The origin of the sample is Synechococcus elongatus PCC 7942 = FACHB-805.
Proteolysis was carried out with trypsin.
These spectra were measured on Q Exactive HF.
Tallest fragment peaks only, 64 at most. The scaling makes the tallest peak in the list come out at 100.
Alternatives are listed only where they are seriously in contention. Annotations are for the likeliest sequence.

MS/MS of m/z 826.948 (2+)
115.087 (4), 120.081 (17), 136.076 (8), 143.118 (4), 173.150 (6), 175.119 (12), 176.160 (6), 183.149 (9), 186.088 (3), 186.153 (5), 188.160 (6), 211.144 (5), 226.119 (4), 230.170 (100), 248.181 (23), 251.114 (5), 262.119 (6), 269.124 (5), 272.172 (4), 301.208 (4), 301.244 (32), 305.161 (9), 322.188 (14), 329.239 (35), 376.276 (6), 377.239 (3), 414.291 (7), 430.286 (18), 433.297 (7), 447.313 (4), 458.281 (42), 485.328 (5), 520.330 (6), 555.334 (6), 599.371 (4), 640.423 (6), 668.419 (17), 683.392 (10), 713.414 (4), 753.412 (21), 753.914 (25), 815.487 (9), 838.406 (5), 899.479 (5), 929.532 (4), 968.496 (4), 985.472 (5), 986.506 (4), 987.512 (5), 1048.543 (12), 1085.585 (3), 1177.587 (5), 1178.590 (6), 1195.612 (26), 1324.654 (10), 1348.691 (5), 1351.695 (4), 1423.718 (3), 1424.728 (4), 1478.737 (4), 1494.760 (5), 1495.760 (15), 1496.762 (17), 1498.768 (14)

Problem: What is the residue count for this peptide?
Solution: It has 12 residues.

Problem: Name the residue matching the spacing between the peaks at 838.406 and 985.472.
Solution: Delta = 147.066; match: phenylalanine (F) (residue mass 147.068).

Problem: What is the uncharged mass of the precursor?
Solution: The m/z less the proton mass (1.00728), all multiplied by 2, is 1651.881 Da.

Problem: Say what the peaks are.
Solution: immonium F (120.08); cleaved tag (230.17); a1+ (301.24); y2-NH3+ (305.16); y2+ (322.19); b1+ (329.24); a2+ (430.29); b2+ (458.28); b3+ (555.33); a4+ (640.42); b4+ (668.42); b5+ (815.49); y7+ (838.41); b6+ (929.53); y8+ (985.47); b8-H2O+ (1085.59); y10-NH3+ (1178.59); y10+ (1195.61); y11+ (1324.65)

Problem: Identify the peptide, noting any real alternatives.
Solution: {"[+229.1629]-VEPIFNSSVERF": "99%"}

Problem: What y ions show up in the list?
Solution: y2, y7, y8, y10 and y11.

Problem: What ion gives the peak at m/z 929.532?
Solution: The peak at m/z 929.532 is b6+: the first 6 residues (VEPIFN), charge 1+.

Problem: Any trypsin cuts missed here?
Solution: Missed cleavage count: 1; located after R11.

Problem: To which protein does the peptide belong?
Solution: Uncharacterized protein (Synpcc7942_2395, Q31KJ4), residues 72 to 83.